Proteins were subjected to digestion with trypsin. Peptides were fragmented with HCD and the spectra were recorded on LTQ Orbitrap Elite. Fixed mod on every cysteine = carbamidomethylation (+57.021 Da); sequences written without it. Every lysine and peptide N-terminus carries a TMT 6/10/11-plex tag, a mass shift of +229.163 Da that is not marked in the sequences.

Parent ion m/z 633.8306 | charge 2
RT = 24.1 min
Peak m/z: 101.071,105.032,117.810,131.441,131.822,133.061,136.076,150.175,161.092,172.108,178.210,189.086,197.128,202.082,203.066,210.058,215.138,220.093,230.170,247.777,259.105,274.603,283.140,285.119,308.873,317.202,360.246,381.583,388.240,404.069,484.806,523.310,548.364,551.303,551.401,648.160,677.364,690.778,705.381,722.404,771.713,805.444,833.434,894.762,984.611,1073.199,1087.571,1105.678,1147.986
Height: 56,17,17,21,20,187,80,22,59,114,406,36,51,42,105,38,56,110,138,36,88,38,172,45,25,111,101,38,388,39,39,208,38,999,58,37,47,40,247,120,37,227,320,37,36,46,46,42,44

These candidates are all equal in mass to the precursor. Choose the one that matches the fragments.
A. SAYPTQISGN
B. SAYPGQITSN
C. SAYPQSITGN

B, that is, SAYPGQITSN.

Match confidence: high, 99%
Peaks accounted for: 101.07 Imm-Q | 133.06 y1+ | 136.08 Imm-Y | 161.09 internal-TS-CO | 189.09 internal-TS | 197.13 internal-IT-H2O | 202.08 y2-H2O+ | 203.07 y2-NH3+ | 215.14 internal-IT | 220.09 y2+ | 230.17 tag ion | 283.14 internal-PGQ | 317.20 b1+ | 360.25 a2+ | 388.24 b2+ | 523.31 a3+ | 551.30 b3+ | 705.38 b5+ | 805.44 a6+ | 833.43 b6+